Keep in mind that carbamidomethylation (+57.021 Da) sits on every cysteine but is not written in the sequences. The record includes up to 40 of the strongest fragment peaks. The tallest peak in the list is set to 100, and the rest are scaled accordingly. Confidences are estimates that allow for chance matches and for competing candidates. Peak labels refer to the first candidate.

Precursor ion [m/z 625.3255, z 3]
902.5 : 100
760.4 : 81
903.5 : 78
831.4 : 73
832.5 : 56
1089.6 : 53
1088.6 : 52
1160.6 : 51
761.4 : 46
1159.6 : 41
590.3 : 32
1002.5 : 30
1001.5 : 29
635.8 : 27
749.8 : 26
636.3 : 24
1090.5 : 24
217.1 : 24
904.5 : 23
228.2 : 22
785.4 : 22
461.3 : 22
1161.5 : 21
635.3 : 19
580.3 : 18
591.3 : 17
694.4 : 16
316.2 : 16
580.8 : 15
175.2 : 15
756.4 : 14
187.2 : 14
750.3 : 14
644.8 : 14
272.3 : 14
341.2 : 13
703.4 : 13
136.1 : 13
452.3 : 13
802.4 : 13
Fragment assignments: 175.2 (y1+ +R), 461.3 (y4+ +SAK), 590.3 (y5+ +E), 703.4 (y6+ +I), 760.4 (y7+ +G), 831.4 (y8+ +A), 902.5 (y9+ +A), 1001.5 (y10+ +V), 1088.6 (y11+ +S), 1159.6 (y12+ +A), 580.3 (y12++), 644.8 (y13++ +Q), 694.4 (y14++ +V), 802.4 (y16++ +SE), 635.3 (y13-H2O++), 341.2 (b4-H2O+), 749.8 (y15-NH3++ or y15-H2O++), 761.4 (y7+ M+1)
First choice: GDVSEVQASVAAGIESAKR (very high, 99%)
Chemical formula: C77H132N24O30
Mass error: +0.3 ppm
Explained intensity: 52%
Bonds covered: 13 of 18
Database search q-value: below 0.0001
Protein: Carboxysome shell protein CcmK (ccmK, Q10XY0)
Precursor neutral mass: 1872.955 Da

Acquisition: The sample was obtained from Trichodesmium erythraeum IMS101. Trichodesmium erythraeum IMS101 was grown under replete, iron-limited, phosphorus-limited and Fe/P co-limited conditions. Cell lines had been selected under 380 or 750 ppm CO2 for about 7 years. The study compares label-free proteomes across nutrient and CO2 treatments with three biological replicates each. Conditions of this sample: strain: IMS101. The sample was digested using trypsin. The experiment used Orbitrap Fusion as its mass spectrometer. Fragments were measured at unit resolution, so match them within 0.5 m/z.